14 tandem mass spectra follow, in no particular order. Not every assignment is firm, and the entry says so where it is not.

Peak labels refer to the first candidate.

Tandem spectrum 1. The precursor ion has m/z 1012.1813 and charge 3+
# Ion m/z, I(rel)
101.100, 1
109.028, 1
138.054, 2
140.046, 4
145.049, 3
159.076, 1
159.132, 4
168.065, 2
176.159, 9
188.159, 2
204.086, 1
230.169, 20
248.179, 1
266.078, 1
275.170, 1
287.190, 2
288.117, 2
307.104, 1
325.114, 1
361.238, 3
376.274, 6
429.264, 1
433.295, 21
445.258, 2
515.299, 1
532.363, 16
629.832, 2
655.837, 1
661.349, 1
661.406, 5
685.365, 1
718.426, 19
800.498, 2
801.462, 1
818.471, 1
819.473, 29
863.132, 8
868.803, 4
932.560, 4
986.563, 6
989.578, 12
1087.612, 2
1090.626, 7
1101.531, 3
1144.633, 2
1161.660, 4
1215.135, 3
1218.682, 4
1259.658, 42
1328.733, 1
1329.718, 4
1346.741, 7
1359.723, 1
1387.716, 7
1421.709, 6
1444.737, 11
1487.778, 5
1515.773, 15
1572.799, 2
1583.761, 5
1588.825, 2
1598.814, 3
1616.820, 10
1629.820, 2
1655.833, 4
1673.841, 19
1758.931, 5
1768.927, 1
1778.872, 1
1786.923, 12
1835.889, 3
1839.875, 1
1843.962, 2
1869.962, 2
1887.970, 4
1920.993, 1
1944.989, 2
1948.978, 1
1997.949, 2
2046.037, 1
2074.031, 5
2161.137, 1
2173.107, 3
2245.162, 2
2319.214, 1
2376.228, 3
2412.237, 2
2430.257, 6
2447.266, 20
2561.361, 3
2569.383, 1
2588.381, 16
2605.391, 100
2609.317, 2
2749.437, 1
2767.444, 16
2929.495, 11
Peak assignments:
ion	m/z
y1 +K[+229.1629]	376.274
y2 +G	433.295
y3 +V	532.363
y4 +E	661.406
y5 +G	718.426
y6 +T	819.473
y7 +I	932.560
y8 +G	989.578
y9 +T	1090.626
y10 +A	1161.660
y11 +G	1218.682
y12 +Q	1346.741
b1 +[+229.1629]-G	287.190
y6-H2O	801.462
y10-NH3	1144.633
y12-H2O	1328.733
y12-NH3	1329.718
y13-NH3	1444.737
int GET	288.117
tag ion	230.169
Best match: [+229.1629]-GAPGNVGATGAM[+15.9949]GETGDQGATGITGEVGK[+229.1629] [strong]

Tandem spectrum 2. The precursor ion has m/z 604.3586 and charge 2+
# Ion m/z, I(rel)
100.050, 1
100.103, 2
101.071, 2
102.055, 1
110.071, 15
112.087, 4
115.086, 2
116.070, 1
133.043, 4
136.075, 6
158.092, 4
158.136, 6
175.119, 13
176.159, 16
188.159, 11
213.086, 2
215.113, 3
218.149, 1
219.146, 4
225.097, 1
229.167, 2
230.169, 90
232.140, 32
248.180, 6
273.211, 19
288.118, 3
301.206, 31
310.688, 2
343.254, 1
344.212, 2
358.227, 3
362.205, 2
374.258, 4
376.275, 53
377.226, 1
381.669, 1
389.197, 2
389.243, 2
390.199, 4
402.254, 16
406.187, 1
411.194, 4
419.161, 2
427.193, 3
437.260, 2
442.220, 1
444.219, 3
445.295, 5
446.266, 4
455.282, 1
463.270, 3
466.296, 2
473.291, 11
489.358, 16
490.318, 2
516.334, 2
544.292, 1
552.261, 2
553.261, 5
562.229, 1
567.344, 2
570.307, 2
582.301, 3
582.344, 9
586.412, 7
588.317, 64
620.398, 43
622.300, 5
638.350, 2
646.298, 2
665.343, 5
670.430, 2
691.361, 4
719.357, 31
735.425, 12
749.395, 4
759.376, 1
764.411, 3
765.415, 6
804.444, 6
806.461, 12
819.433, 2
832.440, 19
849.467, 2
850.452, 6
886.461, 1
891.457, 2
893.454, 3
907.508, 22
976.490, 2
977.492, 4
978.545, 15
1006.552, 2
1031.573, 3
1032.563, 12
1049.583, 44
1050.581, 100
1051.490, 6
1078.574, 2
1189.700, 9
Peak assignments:
ion	m/z
y1 +K[+229.1629]	376.275
y2 +I	489.358
y3 +M	620.398
y4 +D	735.425
y5 +A	806.461
y6 +T	907.508
b1 +[+229.1629]-A	301.206
b2 +T	402.254
b3 +A	473.291
b4 +D	588.317
b5 +M	719.357
b6 +I	832.440
b3-H2O	455.282
b4-H2O	570.307
a1	273.211
a2	374.258
a3	445.295
a5	691.361
a6	804.444
int TAD	288.118
int TADM	419.161
tag ion	230.169
Best match: [+229.1629]-ATADMIK[+229.1629] [strong]

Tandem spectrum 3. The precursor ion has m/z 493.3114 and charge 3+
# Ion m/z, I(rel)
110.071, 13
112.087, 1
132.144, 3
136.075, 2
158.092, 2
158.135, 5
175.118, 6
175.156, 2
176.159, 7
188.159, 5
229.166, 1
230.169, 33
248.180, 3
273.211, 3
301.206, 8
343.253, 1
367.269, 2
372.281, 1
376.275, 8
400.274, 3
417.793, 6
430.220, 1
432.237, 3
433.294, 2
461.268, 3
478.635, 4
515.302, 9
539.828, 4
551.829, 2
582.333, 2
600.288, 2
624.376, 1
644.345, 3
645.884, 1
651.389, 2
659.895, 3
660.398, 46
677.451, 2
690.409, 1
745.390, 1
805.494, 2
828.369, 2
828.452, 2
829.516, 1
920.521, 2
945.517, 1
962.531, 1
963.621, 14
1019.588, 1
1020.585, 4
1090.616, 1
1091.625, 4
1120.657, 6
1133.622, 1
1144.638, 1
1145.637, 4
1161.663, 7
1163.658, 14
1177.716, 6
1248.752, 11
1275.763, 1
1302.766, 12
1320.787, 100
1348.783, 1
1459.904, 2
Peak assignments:
ion	m/z
y1 +K[+229.1629]	376.275
y2^2 +K[+229.1629]	367.269
y3^2 +T	417.793
y6 +LDD	1177.716
b1 +[+229.1629]-A	301.206
b4 +LDD	644.345
b5 +T	745.390
b6^2 +K[+229.1629]	551.829
a1	273.211
tag ion	230.169
Best match: [+229.1629]-ALDDTK[+229.1629]K[+229.1629] [weak]

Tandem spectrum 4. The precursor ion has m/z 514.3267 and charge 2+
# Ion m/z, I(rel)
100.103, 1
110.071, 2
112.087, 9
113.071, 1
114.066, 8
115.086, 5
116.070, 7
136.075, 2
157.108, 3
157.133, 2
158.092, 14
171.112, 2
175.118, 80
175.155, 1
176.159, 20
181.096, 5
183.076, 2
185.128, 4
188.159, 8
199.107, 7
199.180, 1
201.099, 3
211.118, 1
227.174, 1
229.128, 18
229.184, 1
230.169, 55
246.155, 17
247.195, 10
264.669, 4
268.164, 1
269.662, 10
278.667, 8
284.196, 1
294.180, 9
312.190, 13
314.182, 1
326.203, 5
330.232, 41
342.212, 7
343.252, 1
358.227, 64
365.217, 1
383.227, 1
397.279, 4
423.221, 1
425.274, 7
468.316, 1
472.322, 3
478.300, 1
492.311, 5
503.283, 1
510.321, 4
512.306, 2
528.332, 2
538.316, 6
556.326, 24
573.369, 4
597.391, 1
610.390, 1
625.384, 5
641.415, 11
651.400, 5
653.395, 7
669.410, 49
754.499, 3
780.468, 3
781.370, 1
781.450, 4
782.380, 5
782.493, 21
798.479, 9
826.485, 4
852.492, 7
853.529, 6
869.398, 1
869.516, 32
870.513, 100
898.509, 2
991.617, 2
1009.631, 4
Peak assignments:
ion	m/z
y1 +R	175.118
y2 +A	246.155
y4 +II	472.322
y5 +T	573.369
b1 +[+229.1629]-Q	358.227
b3 +PT	556.326
b4 +I	669.410
b5 +I	782.493
b6 +A	853.529
y1-H2O	157.108
y1-NH3	158.092
y2-NH3	229.128
y3-NH3	342.212
y6-NH3	653.395
b3-H2O	538.316
b4-H2O	651.400
a1	330.232
a3	528.332
a4	641.415
a5	754.499
int IA-CO	157.133
int PT-CO	171.112
int PT-H2O	181.096
int IA	185.128
int PT	199.107
int II-CO	199.180
int II	227.174
int PTI-H2O	294.180
int PTI	312.190
int PTII	425.274
immonium R-NH3	112.087
tag ion	230.169
Best match: [+229.1629]-QPTIIAR [strong]

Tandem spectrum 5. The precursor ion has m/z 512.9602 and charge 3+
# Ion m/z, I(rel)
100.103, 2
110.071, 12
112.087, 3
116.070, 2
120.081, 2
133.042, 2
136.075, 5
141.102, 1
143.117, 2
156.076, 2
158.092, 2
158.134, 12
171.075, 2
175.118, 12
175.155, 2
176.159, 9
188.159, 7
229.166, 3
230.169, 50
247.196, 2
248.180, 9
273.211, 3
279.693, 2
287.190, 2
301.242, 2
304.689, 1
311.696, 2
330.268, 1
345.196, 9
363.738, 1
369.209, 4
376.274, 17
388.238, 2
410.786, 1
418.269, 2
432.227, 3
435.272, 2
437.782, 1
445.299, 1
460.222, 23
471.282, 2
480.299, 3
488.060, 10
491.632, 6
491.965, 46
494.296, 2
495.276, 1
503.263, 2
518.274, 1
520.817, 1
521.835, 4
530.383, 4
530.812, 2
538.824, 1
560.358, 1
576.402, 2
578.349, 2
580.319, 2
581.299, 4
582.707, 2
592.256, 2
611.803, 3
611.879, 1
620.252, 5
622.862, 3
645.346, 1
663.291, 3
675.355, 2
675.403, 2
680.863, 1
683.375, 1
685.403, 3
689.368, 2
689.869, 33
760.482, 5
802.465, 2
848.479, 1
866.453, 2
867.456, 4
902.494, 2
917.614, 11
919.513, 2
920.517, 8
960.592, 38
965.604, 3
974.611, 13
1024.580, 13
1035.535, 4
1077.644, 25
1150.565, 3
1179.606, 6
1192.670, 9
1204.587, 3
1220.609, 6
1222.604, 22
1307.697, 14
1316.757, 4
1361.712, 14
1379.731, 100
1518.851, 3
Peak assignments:
ion	m/z
y1 +K[+229.1629]	376.274
y3^2 +SK[+229.1629]	410.786
y4 +P	917.614
y5 +C[+57.0215]	1077.644
y6 +D	1192.670
b1 +[+229.1629]-D	345.196
b2 +D	460.222
b3 +C[+57.0215]	620.252
b6^2 +PSK[+229.1629]	581.299
y5-NH3^2	530.812
a2	432.227
a3	592.256
immonium C(cam)	133.042
tag ion	230.169
Best match: [+229.1629]-DDC[+57.0215]PSK[+229.1629]K[+229.1629] [moderate]

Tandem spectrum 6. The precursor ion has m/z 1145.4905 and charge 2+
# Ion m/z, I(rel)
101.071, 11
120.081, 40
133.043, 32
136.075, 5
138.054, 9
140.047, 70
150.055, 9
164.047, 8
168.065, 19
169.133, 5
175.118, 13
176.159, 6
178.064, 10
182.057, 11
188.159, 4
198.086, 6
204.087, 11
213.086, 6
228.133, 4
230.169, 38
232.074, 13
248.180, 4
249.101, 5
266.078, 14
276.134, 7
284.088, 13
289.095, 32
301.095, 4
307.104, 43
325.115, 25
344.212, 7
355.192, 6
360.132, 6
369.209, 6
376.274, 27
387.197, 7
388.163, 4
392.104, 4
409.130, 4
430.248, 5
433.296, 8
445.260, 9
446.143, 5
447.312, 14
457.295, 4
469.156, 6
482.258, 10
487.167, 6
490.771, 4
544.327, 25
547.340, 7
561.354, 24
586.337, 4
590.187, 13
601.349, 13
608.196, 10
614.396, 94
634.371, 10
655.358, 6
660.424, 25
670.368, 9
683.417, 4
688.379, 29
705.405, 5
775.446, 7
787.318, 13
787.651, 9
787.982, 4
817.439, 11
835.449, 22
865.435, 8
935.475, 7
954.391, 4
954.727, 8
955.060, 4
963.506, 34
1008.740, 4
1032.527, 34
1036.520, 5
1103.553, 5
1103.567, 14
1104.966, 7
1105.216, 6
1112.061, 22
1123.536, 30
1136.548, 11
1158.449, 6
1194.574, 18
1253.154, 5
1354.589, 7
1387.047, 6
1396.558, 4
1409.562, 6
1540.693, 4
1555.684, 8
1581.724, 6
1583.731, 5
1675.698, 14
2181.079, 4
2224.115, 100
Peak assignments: none
Best match: unassigned

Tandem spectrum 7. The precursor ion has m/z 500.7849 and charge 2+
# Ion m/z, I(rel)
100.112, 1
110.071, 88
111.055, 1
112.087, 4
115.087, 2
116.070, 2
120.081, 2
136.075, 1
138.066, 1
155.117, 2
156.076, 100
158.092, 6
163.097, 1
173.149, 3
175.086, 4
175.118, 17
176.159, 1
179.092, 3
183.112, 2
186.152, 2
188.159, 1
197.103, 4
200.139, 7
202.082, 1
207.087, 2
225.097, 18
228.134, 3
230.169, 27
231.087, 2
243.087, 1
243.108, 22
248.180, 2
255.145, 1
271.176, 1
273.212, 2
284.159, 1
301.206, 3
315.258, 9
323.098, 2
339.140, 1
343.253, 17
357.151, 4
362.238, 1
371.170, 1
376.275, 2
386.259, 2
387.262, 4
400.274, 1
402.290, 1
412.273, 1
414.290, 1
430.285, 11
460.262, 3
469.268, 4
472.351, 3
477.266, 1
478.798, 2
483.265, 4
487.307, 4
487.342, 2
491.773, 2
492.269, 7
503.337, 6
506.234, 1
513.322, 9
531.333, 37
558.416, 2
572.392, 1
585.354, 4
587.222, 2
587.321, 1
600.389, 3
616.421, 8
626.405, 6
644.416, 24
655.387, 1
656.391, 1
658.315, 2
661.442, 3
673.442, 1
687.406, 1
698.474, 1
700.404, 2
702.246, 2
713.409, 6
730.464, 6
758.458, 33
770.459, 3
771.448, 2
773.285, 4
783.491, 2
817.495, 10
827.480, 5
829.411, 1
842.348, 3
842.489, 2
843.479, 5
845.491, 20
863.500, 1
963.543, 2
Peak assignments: none
Best match: not identified

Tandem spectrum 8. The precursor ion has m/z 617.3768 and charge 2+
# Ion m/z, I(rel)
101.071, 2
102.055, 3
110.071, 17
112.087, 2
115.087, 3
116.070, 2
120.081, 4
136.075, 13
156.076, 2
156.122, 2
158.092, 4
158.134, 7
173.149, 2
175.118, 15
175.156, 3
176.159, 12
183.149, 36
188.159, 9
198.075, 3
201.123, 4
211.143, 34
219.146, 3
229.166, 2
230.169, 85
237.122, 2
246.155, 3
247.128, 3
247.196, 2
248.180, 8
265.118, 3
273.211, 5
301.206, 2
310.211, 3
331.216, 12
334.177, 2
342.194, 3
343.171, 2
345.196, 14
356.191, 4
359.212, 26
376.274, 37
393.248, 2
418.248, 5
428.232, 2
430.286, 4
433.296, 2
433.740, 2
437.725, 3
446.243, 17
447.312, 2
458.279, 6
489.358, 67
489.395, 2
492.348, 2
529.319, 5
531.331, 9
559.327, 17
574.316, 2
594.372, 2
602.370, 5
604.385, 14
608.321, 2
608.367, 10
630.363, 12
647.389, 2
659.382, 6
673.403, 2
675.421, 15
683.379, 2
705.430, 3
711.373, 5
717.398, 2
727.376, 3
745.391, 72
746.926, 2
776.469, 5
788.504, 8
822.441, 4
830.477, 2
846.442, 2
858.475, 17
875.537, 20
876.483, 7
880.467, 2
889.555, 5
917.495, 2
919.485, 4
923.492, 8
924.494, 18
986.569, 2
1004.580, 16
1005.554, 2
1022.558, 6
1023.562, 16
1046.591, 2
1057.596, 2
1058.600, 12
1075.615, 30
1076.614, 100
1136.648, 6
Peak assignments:
ion	m/z
y1 +K[+229.1629]	376.274
y2 +L	489.358
y3 +D	604.385
y4 +A	675.421
y5 +L	788.504
y6 +S	875.537
b1 +[+229.1629]-E	359.212
b2 +S	446.243
b3 +L	559.327
b4 +A	630.363
b5 +D	745.391
b6 +L	858.475
b2-H2O	428.232
b5-H2O	727.376
a1	331.216
a2	418.248
a3	531.331
a4	602.370
a5	717.398
a6	830.477
p-H2O^2	608.367
immonium E	102.055
tag ion	230.169
Best match: [+229.1629]-ESLADLK[+229.1629] [strong]

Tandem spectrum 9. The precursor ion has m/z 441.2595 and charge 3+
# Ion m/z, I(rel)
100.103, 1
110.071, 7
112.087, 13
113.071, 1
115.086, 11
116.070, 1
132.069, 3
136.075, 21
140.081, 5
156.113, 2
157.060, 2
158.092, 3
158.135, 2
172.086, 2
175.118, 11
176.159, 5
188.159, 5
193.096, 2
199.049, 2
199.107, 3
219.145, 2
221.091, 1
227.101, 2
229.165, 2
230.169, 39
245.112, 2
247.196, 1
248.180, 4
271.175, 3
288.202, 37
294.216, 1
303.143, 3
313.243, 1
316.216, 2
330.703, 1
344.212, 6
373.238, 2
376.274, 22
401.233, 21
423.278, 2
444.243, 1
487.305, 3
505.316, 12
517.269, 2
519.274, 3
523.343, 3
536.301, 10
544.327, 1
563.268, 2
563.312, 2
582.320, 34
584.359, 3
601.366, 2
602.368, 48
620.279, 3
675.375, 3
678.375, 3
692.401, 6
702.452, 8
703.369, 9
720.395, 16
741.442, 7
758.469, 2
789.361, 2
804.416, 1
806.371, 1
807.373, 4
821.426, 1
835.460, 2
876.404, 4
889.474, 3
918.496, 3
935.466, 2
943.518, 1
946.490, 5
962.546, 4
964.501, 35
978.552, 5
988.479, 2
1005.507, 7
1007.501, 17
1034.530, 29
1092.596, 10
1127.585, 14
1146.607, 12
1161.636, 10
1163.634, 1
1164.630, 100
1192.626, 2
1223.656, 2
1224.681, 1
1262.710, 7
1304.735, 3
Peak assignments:
ion	m/z
y1 +K[+229.1629]	376.274
y2 +E	505.316
y3 +P	602.368
y4 +R	758.469
y6 +GY	978.552
b1 +[+229.1629]-N	344.212
b2 +G	401.233
b4 +YR	720.395
b6 +PE	946.490
y2-H2O	487.305
y3-H2O	584.359
y4-NH3	741.442
b4-NH3	703.369
a1	316.216
a2	373.238
a3	536.301
a4	692.401
a6	918.496
immonium R-NH3	112.087
immonium Y	136.075
tag ion	230.169
Best match: [+229.1629]-NGYRPEK[+229.1629] [strong]

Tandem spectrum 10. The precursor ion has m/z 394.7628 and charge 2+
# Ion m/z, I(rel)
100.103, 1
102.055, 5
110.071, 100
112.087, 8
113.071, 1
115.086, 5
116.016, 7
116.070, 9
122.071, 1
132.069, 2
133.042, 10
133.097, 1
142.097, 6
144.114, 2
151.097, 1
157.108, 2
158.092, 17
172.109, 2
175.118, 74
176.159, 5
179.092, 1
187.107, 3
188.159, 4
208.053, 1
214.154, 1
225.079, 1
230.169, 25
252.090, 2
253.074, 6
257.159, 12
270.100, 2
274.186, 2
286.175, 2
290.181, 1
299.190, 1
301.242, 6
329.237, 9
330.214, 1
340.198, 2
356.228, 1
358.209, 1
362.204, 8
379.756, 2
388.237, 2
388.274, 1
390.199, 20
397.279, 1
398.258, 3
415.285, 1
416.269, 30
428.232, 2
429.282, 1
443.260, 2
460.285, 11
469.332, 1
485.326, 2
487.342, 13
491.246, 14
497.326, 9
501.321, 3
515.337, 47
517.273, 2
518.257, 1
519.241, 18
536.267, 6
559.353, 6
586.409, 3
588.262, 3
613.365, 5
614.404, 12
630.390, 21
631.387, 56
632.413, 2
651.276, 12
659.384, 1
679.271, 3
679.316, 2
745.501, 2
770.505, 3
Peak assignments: none
Best match: no reliable match

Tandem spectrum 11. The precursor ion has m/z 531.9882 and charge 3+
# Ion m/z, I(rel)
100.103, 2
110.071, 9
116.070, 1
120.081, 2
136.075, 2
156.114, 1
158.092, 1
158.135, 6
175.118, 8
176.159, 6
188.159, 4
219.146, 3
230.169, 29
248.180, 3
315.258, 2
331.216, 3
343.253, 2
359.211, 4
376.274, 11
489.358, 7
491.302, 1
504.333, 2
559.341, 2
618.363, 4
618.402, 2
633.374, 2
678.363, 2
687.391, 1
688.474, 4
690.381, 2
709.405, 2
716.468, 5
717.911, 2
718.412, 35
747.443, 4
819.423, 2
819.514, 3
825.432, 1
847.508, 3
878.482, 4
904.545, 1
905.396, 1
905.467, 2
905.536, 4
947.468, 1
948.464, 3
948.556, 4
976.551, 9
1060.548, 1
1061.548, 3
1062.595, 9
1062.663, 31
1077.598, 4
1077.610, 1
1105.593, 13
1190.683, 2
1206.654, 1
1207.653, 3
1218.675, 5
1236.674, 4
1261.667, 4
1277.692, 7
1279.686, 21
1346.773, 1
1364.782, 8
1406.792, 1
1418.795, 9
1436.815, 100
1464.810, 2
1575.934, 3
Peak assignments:
ion	m/z
y1 +K[+229.1629]	376.274
y2 +L	489.358
y3 +E	618.402
y4 +E	747.443
y5 +M	878.482
b1 +[+229.1629]-E	359.211
b2 +K[+229.1629]	716.468
b3 +M	847.508
b4 +E	976.551
b5 +E	1105.593
b6 +L	1218.675
a1	331.216
a2	688.474
a3	819.514
a4	948.556
a5	1077.598
a6	1190.683
tag ion	230.169
Best match: [+229.1629]-EK[+229.1629]MEELK[+229.1629] [strong]

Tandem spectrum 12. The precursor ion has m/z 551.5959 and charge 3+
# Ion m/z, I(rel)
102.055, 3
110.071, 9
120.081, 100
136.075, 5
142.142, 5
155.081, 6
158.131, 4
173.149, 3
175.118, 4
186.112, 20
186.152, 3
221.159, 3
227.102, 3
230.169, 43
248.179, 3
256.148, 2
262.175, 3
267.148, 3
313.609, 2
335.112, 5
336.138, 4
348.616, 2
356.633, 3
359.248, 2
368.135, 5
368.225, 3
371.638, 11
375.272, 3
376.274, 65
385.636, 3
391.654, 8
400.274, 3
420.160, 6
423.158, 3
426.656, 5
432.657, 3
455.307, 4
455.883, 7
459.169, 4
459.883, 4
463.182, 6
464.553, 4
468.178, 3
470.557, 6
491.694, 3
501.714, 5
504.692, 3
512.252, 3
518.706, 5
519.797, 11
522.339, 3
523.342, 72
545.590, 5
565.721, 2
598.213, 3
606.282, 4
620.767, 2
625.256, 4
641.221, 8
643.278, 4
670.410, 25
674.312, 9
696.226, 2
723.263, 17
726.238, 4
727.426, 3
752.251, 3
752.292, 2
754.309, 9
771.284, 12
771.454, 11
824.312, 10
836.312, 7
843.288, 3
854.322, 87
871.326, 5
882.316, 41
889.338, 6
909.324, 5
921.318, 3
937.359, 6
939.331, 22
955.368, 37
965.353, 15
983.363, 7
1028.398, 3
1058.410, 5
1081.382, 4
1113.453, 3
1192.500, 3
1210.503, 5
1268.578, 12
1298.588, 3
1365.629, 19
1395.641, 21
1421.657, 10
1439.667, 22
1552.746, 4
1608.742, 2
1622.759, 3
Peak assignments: none
Best match: none found

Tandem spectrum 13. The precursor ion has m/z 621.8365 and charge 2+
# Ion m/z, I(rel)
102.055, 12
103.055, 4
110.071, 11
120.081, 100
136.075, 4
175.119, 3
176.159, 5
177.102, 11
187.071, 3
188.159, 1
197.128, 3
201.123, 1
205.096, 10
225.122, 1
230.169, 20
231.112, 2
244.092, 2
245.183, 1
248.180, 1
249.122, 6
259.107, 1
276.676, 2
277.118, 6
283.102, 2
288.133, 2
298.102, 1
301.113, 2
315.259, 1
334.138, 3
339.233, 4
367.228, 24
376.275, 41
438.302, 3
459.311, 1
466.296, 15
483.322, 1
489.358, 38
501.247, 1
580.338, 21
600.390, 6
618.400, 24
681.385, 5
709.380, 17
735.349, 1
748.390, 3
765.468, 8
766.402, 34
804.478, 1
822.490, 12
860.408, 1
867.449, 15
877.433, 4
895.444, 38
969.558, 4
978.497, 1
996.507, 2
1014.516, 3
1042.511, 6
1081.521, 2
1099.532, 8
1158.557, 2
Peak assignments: none
Best match: unassigned

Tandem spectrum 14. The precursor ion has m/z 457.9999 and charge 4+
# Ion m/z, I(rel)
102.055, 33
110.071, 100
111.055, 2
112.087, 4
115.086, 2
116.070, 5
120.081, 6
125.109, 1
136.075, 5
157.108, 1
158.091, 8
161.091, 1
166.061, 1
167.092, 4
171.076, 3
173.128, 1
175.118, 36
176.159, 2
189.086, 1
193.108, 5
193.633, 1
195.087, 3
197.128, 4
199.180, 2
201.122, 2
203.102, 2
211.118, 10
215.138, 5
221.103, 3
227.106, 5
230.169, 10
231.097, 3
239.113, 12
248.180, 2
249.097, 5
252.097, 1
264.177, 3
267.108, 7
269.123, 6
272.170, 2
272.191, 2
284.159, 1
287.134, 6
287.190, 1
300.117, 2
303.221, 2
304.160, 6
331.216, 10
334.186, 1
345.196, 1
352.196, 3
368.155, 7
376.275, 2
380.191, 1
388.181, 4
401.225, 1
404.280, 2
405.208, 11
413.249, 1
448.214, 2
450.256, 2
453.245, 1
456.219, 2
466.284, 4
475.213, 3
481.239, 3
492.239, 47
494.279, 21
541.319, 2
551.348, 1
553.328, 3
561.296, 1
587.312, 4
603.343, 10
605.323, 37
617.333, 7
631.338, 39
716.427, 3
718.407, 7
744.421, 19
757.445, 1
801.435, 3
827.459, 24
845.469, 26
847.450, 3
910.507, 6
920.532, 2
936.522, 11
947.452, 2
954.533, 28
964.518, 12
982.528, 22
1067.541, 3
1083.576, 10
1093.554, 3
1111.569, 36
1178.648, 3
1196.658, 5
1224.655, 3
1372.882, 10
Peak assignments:
ion	m/z
y1 +R	175.118
y2 +E	304.160
y3 +T	405.208
y4 +S	492.239
y5 +L	605.323
y6 +I	718.407
y7 +E	847.450
b1 +[+229.1629]-T	331.216
b2 +Y	494.279
b3 +H	631.338
b4 +I	744.421
b5 +T	845.469
b6 +H	982.528
b7 +E	1111.569
b8 +I	1224.655
y1-H2O	157.108
y1-NH3	158.091
y2-NH3	287.134
y3-NH3	388.181
y4-NH3	475.213
y5-H2O	587.312
y9-H2O	1067.541
b5-H2O	827.459
b6-H2O	964.518
b7-H2O	1093.554
a1	303.221
a2	466.284
a3	603.343
a4	716.427
a6	954.533
a7	1083.576
a8	1196.658
int ST-CO	161.091
int ST-H2O	171.076
int LS-CO	173.128
int ST	189.086
int IT-H2O	197.128
int LS	201.122
int TE-CO	203.102
int TH-CO	211.118
int IT	215.138
int TH-H2O	221.103
int TE	231.097
int TH	239.113
int HE-H2O	249.097
int HE	267.108
int HIT-H2O	334.186
int HIT	352.196
int THE	368.155
int HEI	380.191
int ITHE	481.239
immonium E	102.055
immonium H	110.071
immonium R-NH3	112.087
immonium Y	136.075
tag ion	230.169
Best match: [+229.1629]-TYHITHEILSTER [very strong]

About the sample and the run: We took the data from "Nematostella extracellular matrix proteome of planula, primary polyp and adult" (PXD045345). Sampled organism(s): Nematostella vectensis. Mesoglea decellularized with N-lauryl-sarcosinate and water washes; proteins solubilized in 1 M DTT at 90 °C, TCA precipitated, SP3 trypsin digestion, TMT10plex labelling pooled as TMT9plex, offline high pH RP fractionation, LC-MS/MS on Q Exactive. Digestion protease: trypsin. Instrument of acquisition: Q Exactive.